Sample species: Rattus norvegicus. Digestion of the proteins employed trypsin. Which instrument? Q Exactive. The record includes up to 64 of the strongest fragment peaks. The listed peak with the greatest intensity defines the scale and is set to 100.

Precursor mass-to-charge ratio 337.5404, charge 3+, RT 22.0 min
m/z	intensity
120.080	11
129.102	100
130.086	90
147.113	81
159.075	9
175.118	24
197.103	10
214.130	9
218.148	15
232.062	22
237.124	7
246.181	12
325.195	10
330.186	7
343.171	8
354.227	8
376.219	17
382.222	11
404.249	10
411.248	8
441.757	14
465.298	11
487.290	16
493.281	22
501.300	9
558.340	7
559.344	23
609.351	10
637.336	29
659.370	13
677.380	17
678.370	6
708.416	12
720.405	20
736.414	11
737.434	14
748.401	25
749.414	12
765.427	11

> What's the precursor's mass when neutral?
1009.599 Da, which is the difference m/z − 1.00728 multiplied by 3.

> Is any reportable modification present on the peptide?
No modifications to list.

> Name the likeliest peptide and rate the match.
KGRPAPSAVK
Assignment confidence: 99%

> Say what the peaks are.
{"147.113": "y1 +K", "246.181": "y2 +V", "404.249": "y4 +SA", "501.300": "y5 +P", "441.757": "y9++", "765.427": "b8", "129.102": "y1-H2O", "130.086": "y1-NH3", "325.195": "b3-NH3", "493.281": "b5-NH3", "677.380": "b7-NH3", "748.401": "b8-NH3", "737.434": "a8", "159.075": "int SA", "214.130": "int GR"}

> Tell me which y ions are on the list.
y1, y2, y4, y5 and y9.

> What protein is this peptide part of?
Heterochromatin protein 1-binding protein 3 (Hp1bp3, Q6P747), residues 507 to 516.

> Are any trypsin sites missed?
Yes: after K1 (1 in all).

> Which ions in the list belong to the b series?
b8.